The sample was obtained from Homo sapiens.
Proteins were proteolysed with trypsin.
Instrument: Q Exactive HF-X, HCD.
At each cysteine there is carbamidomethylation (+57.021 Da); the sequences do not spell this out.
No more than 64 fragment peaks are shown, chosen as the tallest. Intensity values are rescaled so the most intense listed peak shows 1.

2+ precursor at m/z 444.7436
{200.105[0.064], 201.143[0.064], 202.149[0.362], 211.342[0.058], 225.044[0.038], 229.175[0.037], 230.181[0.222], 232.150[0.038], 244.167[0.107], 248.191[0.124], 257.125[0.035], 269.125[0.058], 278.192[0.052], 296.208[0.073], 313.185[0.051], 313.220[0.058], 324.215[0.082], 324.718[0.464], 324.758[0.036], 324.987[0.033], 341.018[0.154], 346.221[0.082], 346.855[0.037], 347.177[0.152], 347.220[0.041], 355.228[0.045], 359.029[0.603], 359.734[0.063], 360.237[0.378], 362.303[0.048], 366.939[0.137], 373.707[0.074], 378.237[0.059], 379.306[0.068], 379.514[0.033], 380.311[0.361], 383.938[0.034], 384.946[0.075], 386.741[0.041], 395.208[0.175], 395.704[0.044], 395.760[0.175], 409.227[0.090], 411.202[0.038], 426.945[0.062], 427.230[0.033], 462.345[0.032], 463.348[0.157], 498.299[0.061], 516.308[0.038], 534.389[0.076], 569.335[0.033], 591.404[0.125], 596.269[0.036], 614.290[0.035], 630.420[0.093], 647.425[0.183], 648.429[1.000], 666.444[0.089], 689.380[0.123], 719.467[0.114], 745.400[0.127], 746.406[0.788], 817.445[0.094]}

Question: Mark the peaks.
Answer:
380.311,y3 +PK(+4)K(+4)
689.380,y6 +GAT(ph)
746.406,y7 +G
373.707,y7++
817.445,y8 +A
409.227,y8++
200.105,b3 +AAG
257.125,b4 +G
362.303,y3-H2O
463.348,y4-H3PO4
534.389,y5-H3PO4
591.404,y6-H3PO4
296.208,y6-H3PO4++
648.429,y7-H3PO4
324.718,y7-H3PO4++
719.467,y8-H3PO4
360.237,y8-H3PO4++
411.202,b6-H3PO4
395.760,prec-H3PO4++
230.181,int(PK(+4))

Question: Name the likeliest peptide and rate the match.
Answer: AAGGAT(ph)PK(+4)K(+4)
Match probability: 99%

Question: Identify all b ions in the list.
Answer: b3 and b4.

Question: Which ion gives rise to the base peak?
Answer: The ion y7-H3PO4 gives the peak at m/z 648.429; it corresponds to the last 7 residues (GGATPKK), charge 1+ after loss of phosphoric acid.